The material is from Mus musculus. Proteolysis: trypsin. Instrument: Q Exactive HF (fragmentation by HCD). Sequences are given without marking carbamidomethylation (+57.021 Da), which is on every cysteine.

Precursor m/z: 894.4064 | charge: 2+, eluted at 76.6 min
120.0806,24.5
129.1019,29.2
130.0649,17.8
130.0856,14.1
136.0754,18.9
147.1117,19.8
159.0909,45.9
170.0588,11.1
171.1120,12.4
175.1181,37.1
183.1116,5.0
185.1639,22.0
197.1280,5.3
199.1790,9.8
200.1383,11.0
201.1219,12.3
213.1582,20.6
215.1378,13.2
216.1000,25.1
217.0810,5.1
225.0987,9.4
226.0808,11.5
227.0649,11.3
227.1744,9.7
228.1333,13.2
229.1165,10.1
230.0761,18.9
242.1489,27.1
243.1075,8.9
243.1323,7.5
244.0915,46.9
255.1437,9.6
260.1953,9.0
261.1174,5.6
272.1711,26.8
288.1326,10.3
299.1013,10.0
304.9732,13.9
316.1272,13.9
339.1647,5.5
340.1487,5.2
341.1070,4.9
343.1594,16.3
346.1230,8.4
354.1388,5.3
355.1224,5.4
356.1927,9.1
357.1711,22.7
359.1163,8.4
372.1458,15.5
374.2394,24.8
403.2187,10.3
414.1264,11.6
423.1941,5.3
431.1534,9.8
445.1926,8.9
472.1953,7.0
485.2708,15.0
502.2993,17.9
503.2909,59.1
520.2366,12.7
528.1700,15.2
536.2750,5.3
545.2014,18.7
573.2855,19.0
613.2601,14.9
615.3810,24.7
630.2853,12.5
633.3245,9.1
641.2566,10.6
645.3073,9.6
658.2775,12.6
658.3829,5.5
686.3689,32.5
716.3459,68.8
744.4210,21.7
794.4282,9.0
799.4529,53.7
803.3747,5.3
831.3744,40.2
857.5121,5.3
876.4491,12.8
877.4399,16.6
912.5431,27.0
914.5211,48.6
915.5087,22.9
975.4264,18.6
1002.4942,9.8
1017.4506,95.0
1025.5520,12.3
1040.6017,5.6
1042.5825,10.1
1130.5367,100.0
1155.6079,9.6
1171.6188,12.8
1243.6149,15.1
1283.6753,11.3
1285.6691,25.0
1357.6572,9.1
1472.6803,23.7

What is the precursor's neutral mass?
First m/z − 1.00728, then × 2: 1786.798 Da.

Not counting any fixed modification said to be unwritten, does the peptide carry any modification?
No modification to report.

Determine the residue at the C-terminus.
The residue is arginine (R).

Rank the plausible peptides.
- WEDNIIWDAQNMPR - 99%

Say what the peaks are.
| m/z | ion |
|---|---|
| 1130.5367 | y9 |
| 1017.4506 | y8 |
| 716.3459 | y6 |
| 159.0909 | imm W |
| 831.3744 | y7 |
| 175.1181 | y1 |
| 272.1711 | y2 |
| 1472.6803 | y12 |
| 545.2014 | b4 |
| 343.1594 | int. DNI |
| 528.1700 | b4-NH3 |
| 1243.6149 | y10 |
| 316.1272 | b2 |
| 658.2775 | b5 |
| 630.2853 | a5 |
| 641.2566 | b5-NH3 |
| 288.1326 | a2 |
| 431.1534 | b3 |
| 255.1437 | y2-NH3 |
| 645.3073 | y5 |
| 1357.6572 | y11 |
| 359.1163 | int. EDN |
| 341.1070 | int. EDN-H2O |
Probably mixed in: KSEEVLLLQDQINEQGLEIQNLK (3+), giving y1 147.1117, y2 260.1953, y3 374.2394, b5 573.2855, y5 615.3810, b6 686.3689, y6 744.4210, b7 799.4529, y8 914.5211, y9 1042.5825, y10 1171.6188, b11 1283.6753, y11 1285.6691